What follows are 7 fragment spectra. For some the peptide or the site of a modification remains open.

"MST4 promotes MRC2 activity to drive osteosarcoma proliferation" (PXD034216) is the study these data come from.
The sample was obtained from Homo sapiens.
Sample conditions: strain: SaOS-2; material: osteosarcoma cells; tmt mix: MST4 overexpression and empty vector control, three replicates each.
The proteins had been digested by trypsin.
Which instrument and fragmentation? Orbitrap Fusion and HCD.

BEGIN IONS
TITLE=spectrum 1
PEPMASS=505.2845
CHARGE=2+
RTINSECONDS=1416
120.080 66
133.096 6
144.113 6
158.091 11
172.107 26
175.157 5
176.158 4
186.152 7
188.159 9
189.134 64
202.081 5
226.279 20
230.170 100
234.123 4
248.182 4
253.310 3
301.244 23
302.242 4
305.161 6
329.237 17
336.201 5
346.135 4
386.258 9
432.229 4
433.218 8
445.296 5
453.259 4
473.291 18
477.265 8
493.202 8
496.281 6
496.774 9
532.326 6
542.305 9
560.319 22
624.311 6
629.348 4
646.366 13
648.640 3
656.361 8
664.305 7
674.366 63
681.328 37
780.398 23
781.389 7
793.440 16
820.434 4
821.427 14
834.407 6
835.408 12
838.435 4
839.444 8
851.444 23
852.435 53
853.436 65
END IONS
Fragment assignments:
y1+: 189.134
y2+: 336.201
y5+: 624.311
y6+: 681.328
b1+: 329.237
b2+: 386.258
b3+: 473.291
b4+: 560.319
b5+: 674.366
b6+: 821.427
y1-NH3+: 172.107
y3-NH3+: 433.218
y6-NH3+: 664.305
b4-H2O+: 542.305
a1+: 301.244
a3+: 445.296
a4+: 532.326
a5+: 646.366
a6+: 793.440
prec-H2O++: 496.281
prec-NH3++: 496.774
internal SN: 202.081
internal GSSN: 346.135
immonium F: 120.080
tag ion: 230.170
Shortlist:
  (tmt)-VGSSNFR(me)	90%
Molecular formula: C41[13C]4H73N12[15N]O13
Error: -1.1 ppm

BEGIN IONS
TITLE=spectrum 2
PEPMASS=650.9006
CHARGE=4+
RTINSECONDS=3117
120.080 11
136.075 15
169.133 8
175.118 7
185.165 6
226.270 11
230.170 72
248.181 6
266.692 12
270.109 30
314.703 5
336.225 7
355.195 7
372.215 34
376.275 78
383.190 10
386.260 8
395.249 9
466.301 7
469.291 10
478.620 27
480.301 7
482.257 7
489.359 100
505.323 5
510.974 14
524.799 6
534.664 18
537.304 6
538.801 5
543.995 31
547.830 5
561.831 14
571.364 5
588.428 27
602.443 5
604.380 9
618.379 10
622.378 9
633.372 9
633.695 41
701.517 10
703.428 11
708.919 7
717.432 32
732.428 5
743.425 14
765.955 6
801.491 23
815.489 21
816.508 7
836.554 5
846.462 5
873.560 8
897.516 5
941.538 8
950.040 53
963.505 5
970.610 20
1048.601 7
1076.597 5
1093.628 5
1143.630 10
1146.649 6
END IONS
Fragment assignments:
y1+: 376.275
y2+: 489.359
y3+: 588.428
y4+: 701.517
y6+: 873.560
y7+: 970.610
b3++: 314.703
b4+: 743.425
b4++: 372.215
b6+: 963.505
b6++: 482.257
b7+: 1076.597
b7++: 538.801
b8++: 717.432
b8+++: 478.620
b9++: 765.955
b9+++: 510.974
b10++: 815.489
b10+++: 543.995
b13++: 950.040
b13+++: 633.695
b8-NH3++: 708.919
a7+: 1048.601
internal PGD: 270.109
internal PGDL: 383.190
immonium Y: 136.075
tag ion: 230.170
Shortlist:
  (tmt)-RIEDYGLK(tmt)PVPGDLVLK(tmt) isolated at M+1	99%
Molecular formula: C112[13C]12H206N25[15N]3O31
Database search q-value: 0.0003

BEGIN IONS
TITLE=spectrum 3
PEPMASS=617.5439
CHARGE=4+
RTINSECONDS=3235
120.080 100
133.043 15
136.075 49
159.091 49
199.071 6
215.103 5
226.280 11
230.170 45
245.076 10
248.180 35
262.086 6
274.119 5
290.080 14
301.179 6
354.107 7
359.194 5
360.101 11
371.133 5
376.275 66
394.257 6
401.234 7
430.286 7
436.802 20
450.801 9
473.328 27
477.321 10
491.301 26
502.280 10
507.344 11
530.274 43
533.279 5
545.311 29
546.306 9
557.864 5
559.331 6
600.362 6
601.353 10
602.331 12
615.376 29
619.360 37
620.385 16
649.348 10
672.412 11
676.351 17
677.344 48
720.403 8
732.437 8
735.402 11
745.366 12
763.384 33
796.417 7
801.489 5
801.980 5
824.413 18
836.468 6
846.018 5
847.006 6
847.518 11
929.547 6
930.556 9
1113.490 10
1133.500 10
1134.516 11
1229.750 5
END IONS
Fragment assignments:
y1+: 376.275
y2+: 491.301
y3+: 619.360
y4+: 732.437
b2+: 401.234
b3+: 530.274
b4+: 677.344
b5+: 824.413
b7+: 1113.490
y3-H2O+: 601.353
y3-NH3+: 602.331
y3-H2O++: 301.179
a3+: 502.280
a4+: 649.348
a5+: 796.417
internal VD: 215.103
internal DE: 245.076
internal C(cam)E-CO: 262.086
internal C(cam)E: 290.080
internal DED: 360.101
immonium F: 120.080
immonium C(cam): 133.043
immonium Y: 136.075
tag ion: 230.170
Shortlist:
  (tmt)-GNEFFC(cam)EVDEDYIQDK(tmt) isolated at M+1	99%
Molecular formula: C103[13C]8H162N22[15N]2O37S
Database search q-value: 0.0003

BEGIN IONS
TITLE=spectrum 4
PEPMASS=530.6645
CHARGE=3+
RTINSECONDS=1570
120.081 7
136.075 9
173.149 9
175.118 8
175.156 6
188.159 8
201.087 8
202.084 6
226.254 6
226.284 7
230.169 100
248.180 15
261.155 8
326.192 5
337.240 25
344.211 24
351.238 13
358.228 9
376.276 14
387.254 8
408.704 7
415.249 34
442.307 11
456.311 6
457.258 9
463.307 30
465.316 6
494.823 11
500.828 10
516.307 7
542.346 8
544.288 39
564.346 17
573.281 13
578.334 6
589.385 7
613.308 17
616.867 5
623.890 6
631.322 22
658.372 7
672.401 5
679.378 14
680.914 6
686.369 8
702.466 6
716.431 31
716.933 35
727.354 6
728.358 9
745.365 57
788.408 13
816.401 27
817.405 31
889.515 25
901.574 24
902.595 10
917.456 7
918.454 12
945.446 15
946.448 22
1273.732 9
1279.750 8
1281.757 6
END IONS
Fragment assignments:
y1+: 376.276
y2+: 463.307
y3+: 578.334
y4+: 679.378
y6+: 889.515
y7++: 623.890
b1+: 344.211
b2++: 351.238
b4++: 456.311
b6++: 564.346
tag ion: 230.169
Shortlist:
  (tmt)-NK(tmt)PITN(deam)SK(tmt)	99%
Molecular formula: C62[13C]12H127N14[15N]3O20
Error: -2.5 ppm
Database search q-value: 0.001

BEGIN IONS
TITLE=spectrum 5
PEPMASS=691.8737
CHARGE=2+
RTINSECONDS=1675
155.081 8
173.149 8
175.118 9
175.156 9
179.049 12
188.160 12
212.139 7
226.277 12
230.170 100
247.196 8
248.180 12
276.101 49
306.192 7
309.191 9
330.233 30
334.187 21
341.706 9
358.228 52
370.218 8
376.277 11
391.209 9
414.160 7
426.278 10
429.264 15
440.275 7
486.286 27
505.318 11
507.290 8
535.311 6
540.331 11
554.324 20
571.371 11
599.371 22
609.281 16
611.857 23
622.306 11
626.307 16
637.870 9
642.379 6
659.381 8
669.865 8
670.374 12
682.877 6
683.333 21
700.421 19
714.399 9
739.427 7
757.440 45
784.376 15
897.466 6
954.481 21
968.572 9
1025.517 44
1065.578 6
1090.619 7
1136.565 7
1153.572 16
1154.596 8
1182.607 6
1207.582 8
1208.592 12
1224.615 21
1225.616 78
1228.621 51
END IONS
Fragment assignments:
y1+: 179.049
y2+: 276.101
y5+: 626.307
y6+: 683.333
y7+: 784.376
y8+: 897.466
y9+: 954.481
y10+: 1025.517
b1+: 358.228
b2+: 429.264
b3+: 486.286
b4+: 599.371
b5+: 700.421
b6+: 757.440
b9++: 554.324
y5-NH3+: 609.281
b6-H2O+: 739.427
b9-NH3+: 1090.619
a1+: 330.233
internal GP: 155.081
tag ion: 230.170
Shortlist:
  (tmt)-QAGLTGPPRPC(cam)	99%
Molecular formula: C56[13C]4H100N17[15N]O17S
Error: -0.8 ppm
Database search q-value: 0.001

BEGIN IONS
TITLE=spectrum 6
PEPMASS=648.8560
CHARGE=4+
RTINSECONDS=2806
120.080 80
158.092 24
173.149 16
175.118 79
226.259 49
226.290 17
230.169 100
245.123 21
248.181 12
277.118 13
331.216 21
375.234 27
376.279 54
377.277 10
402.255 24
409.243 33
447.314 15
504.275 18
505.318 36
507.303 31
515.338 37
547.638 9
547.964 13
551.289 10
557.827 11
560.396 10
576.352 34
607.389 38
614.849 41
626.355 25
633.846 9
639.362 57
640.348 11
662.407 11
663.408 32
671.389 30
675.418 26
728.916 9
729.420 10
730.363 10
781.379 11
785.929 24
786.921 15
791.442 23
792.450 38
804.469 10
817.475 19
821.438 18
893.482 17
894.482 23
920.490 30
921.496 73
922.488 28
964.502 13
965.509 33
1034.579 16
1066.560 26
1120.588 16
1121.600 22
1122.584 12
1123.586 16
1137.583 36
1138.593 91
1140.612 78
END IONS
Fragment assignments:
y1+: 376.279
y2+: 505.318
y3+: 576.352
y4+: 675.418
y5+: 804.469
b3+: 817.475
b3++: 409.243
b5++: 507.303
b6++: 557.827
b7++: 614.849
b8++: 671.389
b9++: 728.916
b10++: 785.929
b11++: 821.438
immonium F: 120.080
tag ion: 230.169
b9++ M+1: 729.420
Shortlist:
  (tmt)-K(tmt)DDPVTNLN(deam)NAFEVAEK(tmt)	55%
  (tmt)-K(tmt)DDPVTNLNN(deam)AFEVAEK(tmt)	40%

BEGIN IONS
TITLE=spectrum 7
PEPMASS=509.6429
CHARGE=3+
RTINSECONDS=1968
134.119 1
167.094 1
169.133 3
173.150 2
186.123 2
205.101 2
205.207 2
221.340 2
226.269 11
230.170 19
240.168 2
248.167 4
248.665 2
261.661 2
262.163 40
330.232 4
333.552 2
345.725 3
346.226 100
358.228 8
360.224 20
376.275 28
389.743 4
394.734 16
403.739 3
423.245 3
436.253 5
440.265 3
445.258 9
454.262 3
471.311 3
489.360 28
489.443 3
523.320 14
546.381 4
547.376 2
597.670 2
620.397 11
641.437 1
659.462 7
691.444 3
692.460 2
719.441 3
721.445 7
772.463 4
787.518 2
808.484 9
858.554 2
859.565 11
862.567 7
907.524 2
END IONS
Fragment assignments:
y1+: 376.275
y2+: 489.360
y3+: 620.397
y4+: 721.445
y5+: 808.484
b2+: 523.320
b2++: 262.163
b4+: 719.441
b4++: 360.224
b5++: 403.739
b6+: 907.524
b6++: 454.262
b5-H2O++: 394.734
b6-H2O++: 445.258
a4+: 691.444
tag ion: 230.170
Shortlist:
  (tmt)-VH(cam)PVSTMIK(tmt)	75%